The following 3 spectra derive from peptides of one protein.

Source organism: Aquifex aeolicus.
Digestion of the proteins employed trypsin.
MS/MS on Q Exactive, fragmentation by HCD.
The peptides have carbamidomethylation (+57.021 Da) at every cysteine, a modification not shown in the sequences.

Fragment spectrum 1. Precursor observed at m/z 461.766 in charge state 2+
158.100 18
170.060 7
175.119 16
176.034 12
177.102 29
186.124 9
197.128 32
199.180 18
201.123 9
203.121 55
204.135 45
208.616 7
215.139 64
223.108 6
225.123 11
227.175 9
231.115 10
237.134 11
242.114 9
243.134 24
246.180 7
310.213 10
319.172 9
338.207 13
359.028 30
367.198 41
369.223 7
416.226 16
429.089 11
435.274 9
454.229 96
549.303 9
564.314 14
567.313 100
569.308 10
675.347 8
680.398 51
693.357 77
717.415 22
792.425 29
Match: ELILSYGK
P(correct): 99%
Other contenders: none
Annotation:
- y2, 204.135
- y3, 367.198
- y4, 454.229
- y5, 567.313
- y6, 680.398
- b2, 243.134
- y2-18, 186.124
- y5-18, 549.303
- b2-18, 225.123
- b3-18, 338.207
- a2, 215.139
- int LI-28, 199.180
- int LS, 201.123
- int LI, 227.175

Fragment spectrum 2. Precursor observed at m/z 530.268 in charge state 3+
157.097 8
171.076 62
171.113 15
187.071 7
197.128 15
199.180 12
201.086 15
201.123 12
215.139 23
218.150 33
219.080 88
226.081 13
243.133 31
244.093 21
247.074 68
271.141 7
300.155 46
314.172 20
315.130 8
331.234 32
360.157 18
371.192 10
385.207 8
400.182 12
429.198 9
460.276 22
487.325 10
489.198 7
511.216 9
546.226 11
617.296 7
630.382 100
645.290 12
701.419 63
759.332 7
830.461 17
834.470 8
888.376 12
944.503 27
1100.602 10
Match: DMLEGVNEAVAEIAK
P(correct): 99%
Other contenders: none
Annotation:
- y2, 218.150
- y3, 331.234
- y4, 460.276
- y6, 630.382
- y7, 701.419
- y8, 830.461
- y9, 944.503
- y11, 1100.602
- b2, 247.074
- b3, 360.157
- b4, 489.198
- b5, 546.226
- b6, 645.290
- b7, 759.332
- b8, 888.376
- y2-17, 201.123
- a2, 219.080
- a6, 617.296
- int GV, 157.097
- int AV, 171.113
- int EG, 187.071
- int EA, 201.086
- int LE-28, 215.139
- int NE-18, 226.081
- int LE, 243.133
- int NE, 244.093
- int GVN, 271.141
- int LEG, 300.155
- int AEI, 314.172
- int NEA, 315.130
- int EAVA, 371.192
- int AEIA, 385.207
- int EGVN, 400.182

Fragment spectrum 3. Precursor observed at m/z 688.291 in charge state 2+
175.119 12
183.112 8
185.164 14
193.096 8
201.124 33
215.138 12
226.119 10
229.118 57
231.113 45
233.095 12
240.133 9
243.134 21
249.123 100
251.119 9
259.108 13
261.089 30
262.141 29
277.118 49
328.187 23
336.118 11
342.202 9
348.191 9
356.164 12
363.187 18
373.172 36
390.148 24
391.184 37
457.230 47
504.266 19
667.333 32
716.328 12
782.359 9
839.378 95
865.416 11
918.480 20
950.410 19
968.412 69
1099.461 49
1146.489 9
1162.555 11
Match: EFMEGDYIEDK
P(correct): 99%
Other contenders: none
Annotation:
- y2, 262.141
- y3, 391.184
- y4, 504.266
- y5, 667.333
- y6, 782.359
- y7, 839.378
- y8, 968.412
- y9, 1099.461
- b2, 277.118
- y3-18, 373.172
- y8-18, 950.410
- b2-18, 259.108
- b3-18, 390.148
- a2, 249.123
- int IE-28, 215.138
- int ME-28, 233.095
- int IE, 243.134
- int ME, 261.089
- int GDY, 336.118

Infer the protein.
Uncharacterized protein (aq_126, O66526).

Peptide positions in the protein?
ELILSYGK (9-16), DMLEGVNEAVAEIAK (58-72), EFMEGDYIEDK (98-108).

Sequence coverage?
Sequence coverage: 34/147 residues, 23%.